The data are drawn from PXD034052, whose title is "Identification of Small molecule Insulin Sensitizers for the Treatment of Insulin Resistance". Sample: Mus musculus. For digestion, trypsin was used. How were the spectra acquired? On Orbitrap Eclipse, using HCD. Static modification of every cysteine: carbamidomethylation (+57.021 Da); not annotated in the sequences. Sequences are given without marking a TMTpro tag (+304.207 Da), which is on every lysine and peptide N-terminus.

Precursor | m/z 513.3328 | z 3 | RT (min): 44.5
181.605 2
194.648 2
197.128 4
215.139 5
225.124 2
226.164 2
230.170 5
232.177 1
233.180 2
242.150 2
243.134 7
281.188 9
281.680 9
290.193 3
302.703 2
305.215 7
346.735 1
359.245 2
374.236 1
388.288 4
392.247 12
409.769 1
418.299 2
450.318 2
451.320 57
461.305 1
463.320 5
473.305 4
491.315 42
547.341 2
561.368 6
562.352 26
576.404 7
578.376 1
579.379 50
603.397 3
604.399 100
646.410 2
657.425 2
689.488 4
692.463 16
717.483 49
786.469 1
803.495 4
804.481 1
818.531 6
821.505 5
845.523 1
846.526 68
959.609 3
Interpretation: SVLLEIQK
Confidence: secure
Other candidates: nothing close
Modifications: only the fixed ones | Formula: C58[13C]14H126N12[15N]4O19 | Error: +1.9 ppm | From protein: Phosphoserine aminotransferase (Psat1, Q99K85) | Species: Mus musculus | Specificity: one end was not made by the enzyme | Residues the ladder does not order: none
Explained peaks: 604.40 (b3) | 846.53 (b5) | 451.32 (y1) | 579.38 (y2) | 717.48 (b4) | 491.32 (b2) | 562.35 (y2-NH3) | 692.46 (y3) | 392.25 (b1) | 281.68 (y2-NH3++) | 305.22 (intact tag) | 243.13 (int LE) | 576.40 (a3) | 561.37 (y2-H2O) | 818.53 (a5) | 215.14 (int LE-CO) | 821.51 (y4) | 463.32 (a2) | 473.31 (b2-H2O) | 689.49 (a4) | 803.50 (y4-H2O) | 290.19 (y2++) | 959.61 (b6) | 226.16 (y1++) | 242.15 (int IQ) | 225.12 (int LE-H2O) | 804.48 (y4-NH3) | 346.74 (y3++)